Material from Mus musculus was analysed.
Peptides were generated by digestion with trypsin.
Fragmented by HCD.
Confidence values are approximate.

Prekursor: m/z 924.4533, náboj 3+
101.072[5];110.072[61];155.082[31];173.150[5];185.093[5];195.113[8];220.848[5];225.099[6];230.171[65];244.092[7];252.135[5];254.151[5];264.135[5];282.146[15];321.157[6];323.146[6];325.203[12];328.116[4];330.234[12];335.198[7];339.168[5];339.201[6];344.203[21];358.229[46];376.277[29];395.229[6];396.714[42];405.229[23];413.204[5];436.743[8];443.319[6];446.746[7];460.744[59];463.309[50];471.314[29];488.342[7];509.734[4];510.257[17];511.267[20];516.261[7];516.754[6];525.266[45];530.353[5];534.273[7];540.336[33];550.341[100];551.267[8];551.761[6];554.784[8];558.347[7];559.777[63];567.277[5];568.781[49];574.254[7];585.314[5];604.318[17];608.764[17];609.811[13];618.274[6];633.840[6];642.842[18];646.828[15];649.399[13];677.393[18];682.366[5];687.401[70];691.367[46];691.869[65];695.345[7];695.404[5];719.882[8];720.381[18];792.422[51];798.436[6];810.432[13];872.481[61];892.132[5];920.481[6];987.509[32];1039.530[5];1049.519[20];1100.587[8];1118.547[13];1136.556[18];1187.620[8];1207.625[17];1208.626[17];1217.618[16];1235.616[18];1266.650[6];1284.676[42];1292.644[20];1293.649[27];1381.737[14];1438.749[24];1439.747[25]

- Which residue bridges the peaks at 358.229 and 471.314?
  The gap equals 113.085 and corresponds to leucine or isoleucine (L/I), which has a residue mass of 113.084.

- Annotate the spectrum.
  550.341 (y3), 687.401 (y4), 230.171 (cleaved tag), 691.869 (y11++ iso1), 110.072 (imm H), 872.481 (y6), 460.744 (b6-H3PO4++), 792.422 (b5-H3PO4), 463.309 (y2), 568.781 (b8-H3PO4++), 691.367 (y11++), 358.229 (b1), 525.266 (b7-H3PO4++), 396.714 (b5-H3PO4++), 1284.676 (y10), 540.336 (b3-H3PO4), 987.509 (y7), 155.082 (GP internal), 376.277 (y1), 471.314 (b2), 1293.649 (b10-H3PO4 iso1), 1439.747 (y12 iso1), 1438.749 (y12), 344.203 (y4++), 1049.519 (b7-H3PO4), 1292.644 (b10-H3PO4), 1136.556 (b8-H3PO4), 677.393 (b4-H3PO4), 642.842 (y10++), 1235.616 (b9-H3PO4), 608.764 (b8-H2O++), 510.257 (PPSLD internal), 646.828 (b10-H3PO4++), 282.146 (PPS internal), 1381.737 (y11), 330.234 (a1), 436.743 (y6++), 195.113 (PP internal), 1100.587 (y8), 719.882 (y12++), 1187.620 (y9), 574.254 (b7++), 335.198 (y4-H2O++), 244.092 (DQ internal), 339.201 (b4-H3PO4++), 798.436 (y5-NH3), 920.481 (b6-H3PO4), 443.319 (a2), 323.146 (GQH internal), 395.229 (PPSL internal), 633.840 (y10-H2O++), 225.099 (HS internal), 101.072 (imm Q), 585.314 (y9-H2O++), 567.277 (PPSLDG internal), 682.366 (y11-H2O++), 254.151 (VGP internal), 339.168 (GPPS internal), 413.204 (PSLD internal), 264.135 (PPS-H2O internal), 185.093 (PS internal), 252.135 (GPP internal), 509.734 (b6++)

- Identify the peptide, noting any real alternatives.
  #1 [TMT6plex]-QLS[Phospho]HDQESVGPPSLDGQHSSK[TMT6plex]: probable
#2 [TMT6plex]-QLSHDQES[Phospho]VGPPSLDGQHSSK[TMT6plex]: unlikely